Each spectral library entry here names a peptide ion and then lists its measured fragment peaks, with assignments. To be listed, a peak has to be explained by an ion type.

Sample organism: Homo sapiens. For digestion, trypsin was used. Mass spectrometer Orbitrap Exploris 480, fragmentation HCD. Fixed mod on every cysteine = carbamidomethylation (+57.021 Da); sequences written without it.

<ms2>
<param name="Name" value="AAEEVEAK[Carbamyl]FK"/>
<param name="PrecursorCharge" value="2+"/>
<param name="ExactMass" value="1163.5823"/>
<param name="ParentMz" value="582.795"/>
<peak_mz>115.086 129.101 130.085 143.081 147.112 201.086 259.092 272.122 294.179 401.163 465.281 536.317 648.336 665.359 764.427 876.447 893.467 1005.489 1022.510</peak_mz>
<rel>73.0 38.6 16.4 100.0 40.4 26.0 35.6 31.2 30.9 31.5 19.3 45.1 17.4 94.2 77.5 19.8 55.4 20.3 25.4</rel>
<assignment>"a2" "y1-18" "y1-17" "b2" "y1" "internal-AE" "internal-EE" "b3" "y2" "b4" "y3" "y4" "y5-17" "y5" "y6" "y7-17" "y7" "y8-17" "y8"</assignment>
</ms2>
Confidence in the match: 90%